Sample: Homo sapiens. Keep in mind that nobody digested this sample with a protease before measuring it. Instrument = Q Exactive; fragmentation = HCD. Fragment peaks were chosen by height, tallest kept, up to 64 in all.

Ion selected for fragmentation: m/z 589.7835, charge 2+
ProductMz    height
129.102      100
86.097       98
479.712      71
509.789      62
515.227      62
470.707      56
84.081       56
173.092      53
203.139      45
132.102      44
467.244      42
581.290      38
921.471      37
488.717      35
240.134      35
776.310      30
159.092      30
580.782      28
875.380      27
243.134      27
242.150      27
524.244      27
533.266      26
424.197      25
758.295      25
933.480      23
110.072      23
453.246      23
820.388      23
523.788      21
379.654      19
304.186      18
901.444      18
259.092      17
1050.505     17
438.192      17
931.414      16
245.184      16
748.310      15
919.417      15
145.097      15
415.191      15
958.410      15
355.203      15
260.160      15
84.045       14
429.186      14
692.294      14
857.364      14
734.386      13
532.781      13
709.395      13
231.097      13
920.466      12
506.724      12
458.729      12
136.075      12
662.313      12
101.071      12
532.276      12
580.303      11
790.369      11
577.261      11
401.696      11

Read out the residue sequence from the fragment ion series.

Charge 2+ and m/z 589.7835 put the neutral mass of the precursor at 1177.552 Da.

y series, read from the C-terminus, beginning at water plus a proton (19.018):
y1 132.102: +113.084 = L/I
y2 203.139: +71.037 = A
y3 304.186: +101.047 = T
y(n) 920.466: +616.280 = an unread stretch
How far from the last y ion to MH+? 258.09 = a gap consistent with E + E

In the b series, reading runs from the N-terminus and begins at a proton (1.007):
b2 259.092: +258.085 = a gap consistent with E + E
b(n) 776.310: +517.218 = an unread stretch
b(n) 875.380: +99.070 = V
What remains between the final b ion and the whole peptide (MH+, less water)? 285.17 = an unread stretch

Reading, N- to C-terminus: <258.085><517.218>VTAL (unresolved stretches are given as masses). L = Leu or Ile.

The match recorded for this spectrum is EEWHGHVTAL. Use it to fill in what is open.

EE weighs 258.085, for the gap of 258.085.
WHGH weighs 517.219, for the gap of 517.218.
Total: 1177.552 Da calculated, 1177.552 Da from the precursor.

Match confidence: 99%
Fragment annotation: 84.05 imm E-H2O | 86.10 imm L/I | 110.07 imm H | 132.10 y1 | 145.10 internal TA-CO | 159.09 imm W | 173.09 internal TA | 203.14 y2 | 231.10 a2 | 259.09 b2 | 304.19 y3 | 379.65 b6-H2O++ | 429.19 b7-H2O++ | 438.19 b7++ | 479.71 b8-H2O++ | 488.72 b8++ | 515.23 b9-H2O++ | 580.78 prec-H2O++ | 748.31 a6 | 758.30 b6-H2O | 776.31 b6 | 857.36 b7-H2O | 875.38 b7 | 920.47 y8 | 958.41 b8-H2O